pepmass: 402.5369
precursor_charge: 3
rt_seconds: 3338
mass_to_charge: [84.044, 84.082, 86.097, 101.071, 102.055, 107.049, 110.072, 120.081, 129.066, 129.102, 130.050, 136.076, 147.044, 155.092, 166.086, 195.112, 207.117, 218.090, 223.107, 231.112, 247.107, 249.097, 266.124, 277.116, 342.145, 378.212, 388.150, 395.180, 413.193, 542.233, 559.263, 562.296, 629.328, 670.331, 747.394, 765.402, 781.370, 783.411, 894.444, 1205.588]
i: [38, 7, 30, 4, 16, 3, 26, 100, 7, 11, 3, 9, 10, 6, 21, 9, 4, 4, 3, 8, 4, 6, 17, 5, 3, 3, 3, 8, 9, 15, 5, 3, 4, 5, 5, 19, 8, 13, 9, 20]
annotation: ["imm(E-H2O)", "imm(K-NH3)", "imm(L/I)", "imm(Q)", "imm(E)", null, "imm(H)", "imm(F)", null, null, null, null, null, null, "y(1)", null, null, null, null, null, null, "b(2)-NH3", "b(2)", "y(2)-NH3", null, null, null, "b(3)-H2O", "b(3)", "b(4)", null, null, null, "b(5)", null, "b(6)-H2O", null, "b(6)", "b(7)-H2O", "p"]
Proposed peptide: HQFEKIEQF
Posterior probability: 0.99
Molecular formula: C56H80N14O16
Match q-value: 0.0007
Protein match: Serine--tRNA ligase, cytoplasmic (SARS1, P49591)
Organism: Homo sapiens

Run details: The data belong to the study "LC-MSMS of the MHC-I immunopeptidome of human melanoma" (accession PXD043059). Organism: Homo sapiens. Conditions of this sample: extract: MHC class I immunoprecipitated peptides. A protease was not used on the sample before the peptides were measured. Measurements were performed with orbitrap as the instrument.